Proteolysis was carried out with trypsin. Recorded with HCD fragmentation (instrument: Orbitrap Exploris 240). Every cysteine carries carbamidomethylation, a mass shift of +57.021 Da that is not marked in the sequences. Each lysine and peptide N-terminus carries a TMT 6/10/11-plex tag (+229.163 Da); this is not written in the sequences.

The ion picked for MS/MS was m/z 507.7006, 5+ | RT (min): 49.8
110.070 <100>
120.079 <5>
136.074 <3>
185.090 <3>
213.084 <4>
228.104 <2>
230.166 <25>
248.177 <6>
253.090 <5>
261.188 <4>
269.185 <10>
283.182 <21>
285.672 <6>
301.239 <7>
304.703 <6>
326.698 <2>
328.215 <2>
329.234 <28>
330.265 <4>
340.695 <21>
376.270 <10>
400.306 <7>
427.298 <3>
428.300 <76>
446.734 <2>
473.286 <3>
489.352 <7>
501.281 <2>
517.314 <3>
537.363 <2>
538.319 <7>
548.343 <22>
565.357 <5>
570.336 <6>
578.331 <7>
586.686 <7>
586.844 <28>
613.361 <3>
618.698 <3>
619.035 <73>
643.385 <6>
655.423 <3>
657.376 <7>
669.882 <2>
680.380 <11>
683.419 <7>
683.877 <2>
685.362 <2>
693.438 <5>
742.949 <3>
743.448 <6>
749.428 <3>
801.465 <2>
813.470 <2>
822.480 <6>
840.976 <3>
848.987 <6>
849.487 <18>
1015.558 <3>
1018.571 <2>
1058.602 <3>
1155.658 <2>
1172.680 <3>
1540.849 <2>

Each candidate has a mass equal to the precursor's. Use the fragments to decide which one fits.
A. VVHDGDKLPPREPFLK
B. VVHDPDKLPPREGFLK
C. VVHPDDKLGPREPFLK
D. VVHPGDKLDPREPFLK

Choose B, VVHDPDKLPPREGFLK.

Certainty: high, 99%
Annotated peaks: immonium H = 110.070; b2+ = 428.300; y12+++ = 619.035; b1+ = 329.234; y8++ = 586.844; tag ion = 230.166; y10+++ = 548.343; b3++ = 283.182; b4++ = 340.695; b4+ = 680.380; y1+ = 376.270; y11+++ = 586.686; a2+ = 400.306; y7++ = 538.319; int(PDKL) = 683.419; a1+ = 301.239; y2+ = 489.352; y13+++ = 657.376; y8-NH3++ = 578.331; int(PDK) = 570.336; y9++ = 643.385; y5+ = 822.480; int(HD) = 253.090; y4+ = 693.438; b3+ = 565.357; immonium F = 120.079; int(DP) = 213.084; y7-NH3+ = 1058.602; int(DP-CO) = 185.090; int(DK) = 473.286; y8+ = 1172.680; y8-NH3+ = 1155.658; b6++ = 446.734; int(DPDK) = 685.362; a3+ = 537.363